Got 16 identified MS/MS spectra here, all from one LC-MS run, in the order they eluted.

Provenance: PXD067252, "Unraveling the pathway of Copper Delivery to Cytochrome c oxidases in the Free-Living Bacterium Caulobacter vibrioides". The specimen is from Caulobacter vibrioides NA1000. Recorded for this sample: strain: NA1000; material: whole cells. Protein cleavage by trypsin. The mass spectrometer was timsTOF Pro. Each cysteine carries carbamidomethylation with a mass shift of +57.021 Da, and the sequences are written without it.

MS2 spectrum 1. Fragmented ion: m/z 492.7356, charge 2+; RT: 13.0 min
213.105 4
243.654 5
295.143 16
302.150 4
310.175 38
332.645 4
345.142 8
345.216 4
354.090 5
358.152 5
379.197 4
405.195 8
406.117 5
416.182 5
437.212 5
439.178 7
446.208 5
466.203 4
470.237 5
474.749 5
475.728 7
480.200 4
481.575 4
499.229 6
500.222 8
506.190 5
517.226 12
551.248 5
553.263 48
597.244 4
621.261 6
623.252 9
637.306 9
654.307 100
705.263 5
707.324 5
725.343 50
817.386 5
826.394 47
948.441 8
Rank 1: GTTATGADYK [0.99]
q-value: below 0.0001
Species: Caulobacter vibrioides
Measured neutral mass: 983.457 Da
Fragment annotation:
654.307 → y6
725.343 → y7
553.263 → y5
826.394 → y8
310.175 → y2
345.142 → internal-TGAD

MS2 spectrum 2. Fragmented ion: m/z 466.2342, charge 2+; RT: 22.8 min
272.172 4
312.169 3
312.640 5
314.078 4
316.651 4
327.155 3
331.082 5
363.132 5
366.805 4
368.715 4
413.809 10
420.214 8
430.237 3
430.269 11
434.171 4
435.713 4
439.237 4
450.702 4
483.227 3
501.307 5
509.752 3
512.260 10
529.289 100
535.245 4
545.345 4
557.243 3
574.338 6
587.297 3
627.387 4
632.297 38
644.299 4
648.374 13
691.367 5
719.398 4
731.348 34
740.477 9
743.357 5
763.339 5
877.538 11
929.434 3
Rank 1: TVSDPAWR [0.85] or something else [0.15]
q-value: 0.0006
Species: Caulobacter vibrioides
Measured neutral mass: 930.454 Da
Fragment annotation:
529.289 → y4
731.348 → y6
512.260 → y4-NH3

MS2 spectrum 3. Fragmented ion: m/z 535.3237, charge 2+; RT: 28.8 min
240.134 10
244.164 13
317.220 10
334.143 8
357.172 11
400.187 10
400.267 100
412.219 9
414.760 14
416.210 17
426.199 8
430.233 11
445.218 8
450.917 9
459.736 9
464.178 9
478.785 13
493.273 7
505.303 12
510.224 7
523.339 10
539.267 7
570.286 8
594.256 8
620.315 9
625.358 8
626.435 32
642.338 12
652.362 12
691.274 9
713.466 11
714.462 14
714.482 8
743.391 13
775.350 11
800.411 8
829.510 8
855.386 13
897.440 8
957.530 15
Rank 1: LGADSLIPKR [0.90]
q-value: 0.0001
Species: Caulobacter vibrioides
Measured neutral mass: 1068.633 Da
Fragment annotation:
400.267 → y3
626.435 → y5
478.785 → y9^2
652.362 → b7-H2O
357.172 → b4
713.466 → y6
426.199 → b5-H2O

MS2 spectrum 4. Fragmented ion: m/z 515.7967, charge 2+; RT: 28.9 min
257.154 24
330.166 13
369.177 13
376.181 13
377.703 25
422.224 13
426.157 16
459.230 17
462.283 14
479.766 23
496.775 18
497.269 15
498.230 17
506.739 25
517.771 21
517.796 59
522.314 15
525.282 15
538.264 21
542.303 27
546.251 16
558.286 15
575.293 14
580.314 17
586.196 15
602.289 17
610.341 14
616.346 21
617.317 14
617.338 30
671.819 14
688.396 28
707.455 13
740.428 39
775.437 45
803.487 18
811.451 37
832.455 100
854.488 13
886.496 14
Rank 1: VVGSISEIAR [0.90]
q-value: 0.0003
Species: Caulobacter vibrioides
Measured neutral mass: 1029.579 Da
Fragment annotation:
832.455 → y8
775.437 → y7
688.396 → y6
558.286 → y5-NH3
330.166 → internal-ISE

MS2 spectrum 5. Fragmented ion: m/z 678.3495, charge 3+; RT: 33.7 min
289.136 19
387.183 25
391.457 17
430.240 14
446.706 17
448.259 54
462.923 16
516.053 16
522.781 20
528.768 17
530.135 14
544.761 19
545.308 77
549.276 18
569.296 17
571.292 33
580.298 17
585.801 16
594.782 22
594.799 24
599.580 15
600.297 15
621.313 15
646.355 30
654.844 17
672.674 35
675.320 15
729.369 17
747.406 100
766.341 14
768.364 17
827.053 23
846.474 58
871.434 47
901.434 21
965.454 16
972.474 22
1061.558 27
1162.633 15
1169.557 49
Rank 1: TGCKLDPVTNTVTTPPGFK [0.90]
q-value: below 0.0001
Species: Caulobacter vibrioides
Measured neutral mass: 2032.027 Da
Fragment annotation:
747.406 → y7
545.308 → y5
846.474 → y8
448.259 → y4
1169.557 → b11-H2O
871.434 → b8
672.674 → parent-NH3^3
646.355 → y6
1061.558 → y10
972.474 → b9
522.781 → y10-NH3^2
289.136 → internal-CK
675.320 → b6
1162.633 → y11

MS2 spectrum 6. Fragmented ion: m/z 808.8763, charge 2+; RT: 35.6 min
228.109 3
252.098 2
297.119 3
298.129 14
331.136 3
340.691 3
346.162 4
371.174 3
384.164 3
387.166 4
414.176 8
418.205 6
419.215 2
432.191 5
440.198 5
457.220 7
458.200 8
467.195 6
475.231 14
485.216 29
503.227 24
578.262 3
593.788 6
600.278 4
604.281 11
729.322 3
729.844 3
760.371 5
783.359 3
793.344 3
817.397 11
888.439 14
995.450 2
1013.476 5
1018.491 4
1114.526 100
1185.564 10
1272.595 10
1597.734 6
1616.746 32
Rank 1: TGWSAPEAGGVWADGR [0.99]
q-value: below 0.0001
Species: Caulobacter vibrioides
Measured neutral mass: 1615.738 Da
Fragment annotation:
1114.526 → y11
1616.746 → parent
485.216 → b5-H2O
503.227 → b5
475.231 → a5
888.439 → y9
604.281 → y5
817.397 → y8
1272.595 → y13
1185.564 → y12
414.176 → b4-H2O
418.205 → y4
432.191 → b4
1013.476 → b11
760.371 → y7
600.278 → b6
729.844 → y14^2
729.322 → b7
995.450 → b11-H2O

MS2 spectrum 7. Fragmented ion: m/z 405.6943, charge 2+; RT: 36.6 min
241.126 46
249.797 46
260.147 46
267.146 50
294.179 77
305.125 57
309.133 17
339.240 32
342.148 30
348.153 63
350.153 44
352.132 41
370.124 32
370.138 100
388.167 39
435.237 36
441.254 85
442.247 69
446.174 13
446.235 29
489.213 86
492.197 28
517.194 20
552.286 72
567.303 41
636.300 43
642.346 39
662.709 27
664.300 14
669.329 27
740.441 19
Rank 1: GGPSM[+15.9949]AFK [0.90]
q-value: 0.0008
Species: Caulobacter vibrioides
Measured neutral mass: 809.374 Da
Fragment annotation:
294.179 → y2
446.174 → b5

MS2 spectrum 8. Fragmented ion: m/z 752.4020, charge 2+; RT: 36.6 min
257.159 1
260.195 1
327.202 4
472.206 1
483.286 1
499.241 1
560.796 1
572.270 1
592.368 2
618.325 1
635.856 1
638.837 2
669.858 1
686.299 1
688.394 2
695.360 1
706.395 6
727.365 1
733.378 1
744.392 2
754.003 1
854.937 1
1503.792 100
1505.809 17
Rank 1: NLVGVAEDDFIRR [0.90]
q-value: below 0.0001
Species: Caulobacter vibrioides
Measured neutral mass: 1502.789 Da
Fragment annotation:
1503.792 → parent
706.395 → y5
327.202 → b3
638.837 → y11^2
688.394 → y5-H2O
483.286 → b5
560.796 → y9^2

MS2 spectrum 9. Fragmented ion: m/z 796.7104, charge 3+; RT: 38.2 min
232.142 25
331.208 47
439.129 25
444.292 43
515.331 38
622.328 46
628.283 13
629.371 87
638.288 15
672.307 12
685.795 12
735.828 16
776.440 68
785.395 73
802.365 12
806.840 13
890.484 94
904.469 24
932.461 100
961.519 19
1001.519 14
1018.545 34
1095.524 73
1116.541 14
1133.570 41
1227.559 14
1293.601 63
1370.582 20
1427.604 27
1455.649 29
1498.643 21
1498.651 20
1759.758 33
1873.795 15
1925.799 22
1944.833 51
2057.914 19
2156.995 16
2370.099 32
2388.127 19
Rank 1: LTHAAGAYFYCDGANFNAIVGR [0.99]
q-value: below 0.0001
Species: Caulobacter vibrioides
Measured neutral mass: 2387.109 Da
Fragment annotation:
932.461 → b9
890.484 → y8
629.371 → y6
1095.524 → b10
785.395 → b8
776.440 → y7
1293.601 → y12
1944.833 → b18
331.208 → y3
622.328 → b7
444.292 → y4
1133.570 → y11
515.331 → y5
1018.545 → y10
1759.758 → b16
1427.604 → b13
439.129 → internal-YCD
232.142 → y2
904.469 → a9
1498.643 → b14
1370.582 → b12
2057.914 → b19
2388.127 → parent
961.519 → y9
2156.995 → b20
1873.795 → b17
1001.519 → y10-NH3
1116.541 → y11-NH3
628.283 → b11^2
806.840 → b15^2
685.795 → b12^2
802.365 → y14^2

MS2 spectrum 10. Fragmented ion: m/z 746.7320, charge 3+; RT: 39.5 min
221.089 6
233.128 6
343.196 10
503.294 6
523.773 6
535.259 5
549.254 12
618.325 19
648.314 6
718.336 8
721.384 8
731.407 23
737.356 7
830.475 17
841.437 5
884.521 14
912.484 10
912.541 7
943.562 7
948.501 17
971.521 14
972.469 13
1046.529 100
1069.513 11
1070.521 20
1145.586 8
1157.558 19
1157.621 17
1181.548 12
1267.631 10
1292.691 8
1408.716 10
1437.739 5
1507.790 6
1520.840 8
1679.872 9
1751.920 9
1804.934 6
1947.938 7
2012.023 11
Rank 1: KVDPDYPHETLLVLDATVGR [0.90]
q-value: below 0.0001
Species: Caulobacter vibrioides
Measured neutral mass: 2237.174 Da
Fragment annotation:
1046.529 → y19-H2O^2
731.407 → y7
618.325 → y6
948.501 → y17^2
830.475 → y8
1408.716 → b12
343.196 → b3
718.336 → b6
1520.840 → y14
943.562 → y9
503.294 → y5
1507.790 → b13
648.314 → b11^2

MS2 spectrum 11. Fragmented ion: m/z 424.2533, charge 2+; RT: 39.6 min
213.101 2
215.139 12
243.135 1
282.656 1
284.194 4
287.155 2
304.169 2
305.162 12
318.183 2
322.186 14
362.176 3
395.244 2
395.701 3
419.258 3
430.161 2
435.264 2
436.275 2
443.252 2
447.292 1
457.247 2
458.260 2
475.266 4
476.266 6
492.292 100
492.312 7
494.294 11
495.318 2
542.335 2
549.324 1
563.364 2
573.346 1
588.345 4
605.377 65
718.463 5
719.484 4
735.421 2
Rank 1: ELIGLFR [0.99]
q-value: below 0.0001
Species: Caulobacter vibrioides
Measured neutral mass: 846.492 Da
Fragment annotation:
492.292 → y4
605.377 → y5
322.186 → y2
305.162 → y2-NH3
215.139 → a2
718.463 → y6
588.345 → y5-NH3
475.266 → y4-NH3
318.183 → internal-GLF
435.264 → y3
243.135 → b2

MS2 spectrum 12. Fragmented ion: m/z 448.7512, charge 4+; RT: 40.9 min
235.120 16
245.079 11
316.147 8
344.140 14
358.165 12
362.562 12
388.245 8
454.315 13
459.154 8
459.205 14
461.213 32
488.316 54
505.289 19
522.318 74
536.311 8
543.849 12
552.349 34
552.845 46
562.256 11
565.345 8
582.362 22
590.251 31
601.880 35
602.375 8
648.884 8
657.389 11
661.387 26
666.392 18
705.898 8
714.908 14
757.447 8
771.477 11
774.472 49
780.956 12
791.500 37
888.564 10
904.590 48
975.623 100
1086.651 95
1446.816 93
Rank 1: MTLDEVQAILRPHLR [0.99]
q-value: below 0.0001
Species: Caulobacter vibrioides
Measured neutral mass: 1790.976 Da
Fragment annotation:
975.623 → y8
1086.651 → y9-NH3
1446.816 → y12
522.318 → y4
488.316 → y8^2
774.472 → y6-NH3
904.590 → y7
791.500 → y6
601.880 → y10^2
552.349 → y9^2
461.213 → b4
590.251 → b5
661.387 → y5-NH3
505.289 → y4-NH3
666.392 → y11^2
235.120 → internal-PH
714.908 → y12-H2O^2
454.315 → internal-AILR
358.165 → internal-LDE
562.256 → a5
657.389 → y11-H2O^2
245.079 → internal-DE

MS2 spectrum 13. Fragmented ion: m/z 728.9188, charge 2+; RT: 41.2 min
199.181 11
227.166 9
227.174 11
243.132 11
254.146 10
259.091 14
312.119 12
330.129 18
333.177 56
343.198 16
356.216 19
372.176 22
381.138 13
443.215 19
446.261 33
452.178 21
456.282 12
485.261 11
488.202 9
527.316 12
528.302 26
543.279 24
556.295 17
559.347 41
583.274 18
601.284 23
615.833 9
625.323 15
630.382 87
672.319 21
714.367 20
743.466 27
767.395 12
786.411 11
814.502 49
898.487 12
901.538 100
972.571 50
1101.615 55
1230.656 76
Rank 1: LIEEASALALIGEK [0.99]
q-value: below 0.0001
Species: Caulobacter vibrioides
Measured neutral mass: 1455.823 Da
Fragment annotation:
901.538 → y9
630.382 → y6
1230.656 → y12
333.177 → y3
1101.615 → y11
972.571 → y10
814.502 → y8
559.347 → y5
446.261 → y4
743.466 → y7
528.302 → a5
372.176 → internal-IEE
714.367 → b7
443.215 → internal-IEEA
356.216 → b3
330.129 → internal-EEA
556.295 → b5
343.198 → internal-ASAL
625.323 → b6-H2O
259.091 → internal-EE
312.119 → internal-EEA-H2O
898.487 → b9
485.261 → b4
227.174 → b2
199.181 → a2
243.132 → internal-IE
615.833 → y12^2

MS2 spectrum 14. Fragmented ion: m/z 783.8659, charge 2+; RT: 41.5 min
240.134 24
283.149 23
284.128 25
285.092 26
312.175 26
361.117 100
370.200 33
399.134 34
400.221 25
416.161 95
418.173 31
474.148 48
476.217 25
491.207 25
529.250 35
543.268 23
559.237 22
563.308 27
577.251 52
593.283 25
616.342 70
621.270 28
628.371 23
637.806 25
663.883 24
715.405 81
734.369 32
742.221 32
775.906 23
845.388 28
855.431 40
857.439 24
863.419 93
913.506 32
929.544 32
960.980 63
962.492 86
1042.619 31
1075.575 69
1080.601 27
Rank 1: DMGGMLVELM[+15.9949]ETPK [0.90]
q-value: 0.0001
Species: Caulobacter vibrioides
Measured neutral mass: 1565.717 Da
Fragment annotation:
361.117 → b4
863.419 → y7
962.492 → y8
1075.575 → y9
474.148 → b5-H2O
734.369 → y6

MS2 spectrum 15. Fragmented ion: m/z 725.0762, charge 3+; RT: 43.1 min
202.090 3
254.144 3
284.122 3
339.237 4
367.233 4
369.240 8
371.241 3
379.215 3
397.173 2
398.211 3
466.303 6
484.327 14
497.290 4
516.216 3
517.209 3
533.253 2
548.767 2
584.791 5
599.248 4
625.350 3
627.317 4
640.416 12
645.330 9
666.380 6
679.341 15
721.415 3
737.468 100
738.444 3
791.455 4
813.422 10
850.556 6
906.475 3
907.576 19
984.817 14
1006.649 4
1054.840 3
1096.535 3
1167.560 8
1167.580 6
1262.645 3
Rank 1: LALAEM[+15.9949]PAPEGAVGIPGVIVPR [0.90]
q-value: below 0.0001
Species: Caulobacter vibrioides
Measured neutral mass: 2172.207 Da
Fragment annotation:
737.468 → y7
907.576 → y9
484.327 → y4
640.416 → y6
813.422 → b8
645.330 → b6
369.240 → y7^2
466.303 → internal-PGVIV
1167.580 → b12
850.556 → y8
367.233 → internal-VGIP
627.317 → b6-H2O
1006.649 → y10
1096.535 → b11
371.241 → y3

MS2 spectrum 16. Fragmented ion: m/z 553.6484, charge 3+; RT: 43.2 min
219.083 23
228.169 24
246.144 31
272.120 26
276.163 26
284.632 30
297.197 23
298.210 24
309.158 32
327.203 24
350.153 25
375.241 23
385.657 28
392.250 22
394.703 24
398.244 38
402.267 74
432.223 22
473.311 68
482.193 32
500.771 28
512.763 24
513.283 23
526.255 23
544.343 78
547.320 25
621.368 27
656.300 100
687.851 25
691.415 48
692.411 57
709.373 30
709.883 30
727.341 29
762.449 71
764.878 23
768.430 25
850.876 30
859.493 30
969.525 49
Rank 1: LKPATWAEAFAAIAAK [0.90]
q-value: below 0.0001
Species: Caulobacter vibrioides
Measured neutral mass: 1657.923 Da
Fragment annotation:
656.300 → internal-PATWAE
544.343 → y6
402.267 → y4
762.449 → y8
473.311 → y5
691.415 → y7
709.373 → y14^2
768.430 → b7
327.203 → internal-AAIA